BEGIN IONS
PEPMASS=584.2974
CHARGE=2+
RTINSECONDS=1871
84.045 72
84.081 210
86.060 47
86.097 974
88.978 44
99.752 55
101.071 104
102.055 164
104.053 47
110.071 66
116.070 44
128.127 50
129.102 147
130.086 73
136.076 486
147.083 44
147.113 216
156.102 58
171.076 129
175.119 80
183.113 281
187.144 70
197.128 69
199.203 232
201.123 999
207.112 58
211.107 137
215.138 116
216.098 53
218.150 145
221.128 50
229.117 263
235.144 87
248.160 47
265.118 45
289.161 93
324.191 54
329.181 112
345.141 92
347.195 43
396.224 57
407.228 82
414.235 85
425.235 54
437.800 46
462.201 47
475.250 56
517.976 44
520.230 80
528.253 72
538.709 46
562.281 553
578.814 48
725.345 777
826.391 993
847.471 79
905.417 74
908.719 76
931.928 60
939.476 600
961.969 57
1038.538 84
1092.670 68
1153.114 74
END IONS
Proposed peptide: EVLTYSQEAK (very strong, 99%)
Modified residues: none
Chemical formula: C51H82N12O19
Monoisotopic mass: 1166.5819 Da
Error: -1.4 ppm
Explained intensity: 75%
Bonds covered: 9 of 9
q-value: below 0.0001
Protein match: Laminin subunit alpha-1 (A0A5K4FDV5)
Residues: 84-93
Species: Schistosoma mansoni
Order taken from the database: none
Peaks accounted for:
mz,ion
84.045,imm E-H2O
84.081,imm K-NH3
86.097,imm L/I
101.071,imm Q
102.055,a1
129.102,y1-H2O
130.086,y1-NH3
136.076,imm Y
147.113,y1
187.144,internal LT-CO
197.128,internal LT-H2O
201.123,a2
211.107,b2-H2O
215.138,internal LT
216.098,internal SQ
218.150,y2
229.117,b2
265.118,internal TY
324.191,b3-H2O
329.181,y3-H2O
345.141,internal SQE
347.195,y3
425.235,b4-H2O
475.250,y4
562.281,y5
725.345,y6
826.391,y7
939.476,y8
1038.538,y9

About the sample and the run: Sample: Schistosoma mansoni. Experimental condition: material: esophageal fragment of adult worm; time: adult, 45 days after mouse infection. Cleaved with trypsin. Mass spectrometer: Q Exactive HF.